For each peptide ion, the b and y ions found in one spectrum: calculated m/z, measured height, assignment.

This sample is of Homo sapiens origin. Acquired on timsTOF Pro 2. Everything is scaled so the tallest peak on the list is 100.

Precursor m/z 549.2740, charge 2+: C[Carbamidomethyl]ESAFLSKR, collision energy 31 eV
290.08	35	b(2)
303.21	22	y(2)
377.11	33	b(3)
390.25	62	y(3)
448.15	34	b(4)
503.33	93	y(4)
595.22	16	b(5)
650.40	98	y(5)
708.30	20	b(6)
721.44	59	y(6)
808.47	100	y(7)
937.51	43	y(8)

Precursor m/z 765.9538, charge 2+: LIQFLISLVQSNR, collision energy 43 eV
502.30	87	b(4)
603.32	100	y(5)
615.39	57	b(5)
716.40	22	y(6)
803.44	24	y(7)
916.52	66	y(8)
1029.61	66	y(9)
1176.67	96	y(10)
1417.82	86	y(12)

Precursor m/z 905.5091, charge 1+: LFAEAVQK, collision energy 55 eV
332.20	90	b(3)
461.24	100	b(4)
532.28	78	b(5)
574.32	96	y(5)
631.34	78	b(6)
645.36	54	y(6)
759.40	49	b(7)
792.43	54	y(7)

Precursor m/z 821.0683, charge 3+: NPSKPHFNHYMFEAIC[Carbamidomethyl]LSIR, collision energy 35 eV
427.23	80	b(4)
611.79	47	b(10)(2+)
648.35	26	y(5)
661.34	97	b(6)
677.31	28	b(11)(2+)
750.85	100	b(12)(2+)
761.43	37	y(6)
770.38	68	y(12)(2+)
808.41	68	b(7)
815.37	45	b(13)(2+)
827.40	47	y(13)(2+)
832.47	8	y(7)
961.51	36	y(8)
1017.99	62	y(16)(2+)
1059.51	28	b(9)
1082.03	56	y(17)(2+)
1087.50	55	b(18)(2+)
1108.58	56	y(9)
1125.55	46	y(18)(2+)
1239.62	28	y(10)
1539.74	16	y(12)

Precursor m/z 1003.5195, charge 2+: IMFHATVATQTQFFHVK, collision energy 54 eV
529.26	100	b(4)
600.30	64	b(5)
677.38	37	y(5)
701.34	59	b(6)
800.41	84	b(7)
871.45	31	b(8)
906.48	39	y(7)
1034.54	46	y(8)
1135.59	66	y(9)
1206.63	53	y(10)
1406.74	58	y(12)
1477.78	65	y(13)

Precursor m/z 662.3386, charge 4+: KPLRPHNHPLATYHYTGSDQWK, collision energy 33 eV
422.25	35	b(7)(2+)
461.25	75	y(3)
490.78	100	b(8)(2+)
561.25	66	y(9)(2+)
631.37	30	b(11)(2+)
663.31	72	y(5)
720.33	50	y(6)
728.83	51	y(12)(2+)
763.42	42	b(13)(2+)
821.38	47	y(7)
831.95	62	b(14)(2+)
833.90	55	y(14)(2+)
980.55	45	b(8)
984.44	67	y(8)
1121.50	51	y(9)

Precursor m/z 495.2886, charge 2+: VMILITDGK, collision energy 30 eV
319.16	47	y(3)
344.20	52	b(3)
420.21	25	y(4)
457.28	49	b(4)
533.29	55	y(5)
646.38	100	y(6)
759.46	60	y(7)
890.50	88	y(8)

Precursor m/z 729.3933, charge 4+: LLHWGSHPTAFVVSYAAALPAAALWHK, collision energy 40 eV
284.17	18	y(2)
364.23	29	b(3)
447.25	32	y(8)(2+)
470.25	33	y(3)
503.80	44	y(9)(2+)
550.31	32	b(4)
550.79	36	b(10)(2+)
607.34	20	b(5)
624.32	100	b(11)(2+)
654.37	36	y(5)
673.85	36	b(12)(2+)
723.39	21	b(13)(2+)
725.41	34	y(6)
766.90	20	b(14)(2+)
796.45	38	y(7)
831.43	15	b(7)
834.47	33	y(16)(2+)
848.44	42	b(15)(2+)
883.95	47	b(16)(2+)
893.50	37	y(8)
919.47	25	b(17)(2+)
943.52	19	y(18)(2+)
1006.58	23	y(9)
1029.53	29	b(9)
1077.62	18	y(10)
1100.56	14	b(10)
1166.62	38	b(23)(2+)
1247.63	10	b(11)
1344.70	20	y(25)(2+)